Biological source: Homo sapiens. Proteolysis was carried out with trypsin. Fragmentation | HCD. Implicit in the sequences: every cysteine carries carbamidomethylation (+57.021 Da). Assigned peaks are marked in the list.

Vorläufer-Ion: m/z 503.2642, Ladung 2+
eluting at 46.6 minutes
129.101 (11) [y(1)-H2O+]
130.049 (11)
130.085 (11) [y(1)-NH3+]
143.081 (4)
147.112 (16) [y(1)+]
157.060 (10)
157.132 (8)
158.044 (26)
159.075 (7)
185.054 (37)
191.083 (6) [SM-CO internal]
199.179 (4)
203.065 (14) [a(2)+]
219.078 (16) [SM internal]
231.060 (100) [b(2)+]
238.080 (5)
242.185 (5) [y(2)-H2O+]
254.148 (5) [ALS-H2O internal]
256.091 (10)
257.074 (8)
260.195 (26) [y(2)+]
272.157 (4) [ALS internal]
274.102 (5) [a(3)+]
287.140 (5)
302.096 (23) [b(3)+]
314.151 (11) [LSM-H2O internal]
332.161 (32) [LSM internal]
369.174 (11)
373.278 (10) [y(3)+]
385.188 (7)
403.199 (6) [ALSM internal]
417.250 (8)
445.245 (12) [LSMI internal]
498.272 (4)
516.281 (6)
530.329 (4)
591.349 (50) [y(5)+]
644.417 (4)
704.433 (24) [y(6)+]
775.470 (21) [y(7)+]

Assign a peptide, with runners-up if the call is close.
N(deam)DALSMIIK
ID confidence: very strong

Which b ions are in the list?
b2 and b3.

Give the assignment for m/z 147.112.
Ion y(1)+ is the peak at m/z 147.112: the last residue (K), charge 1+.

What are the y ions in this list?
y1, y2, y3, y5, y6 and y7.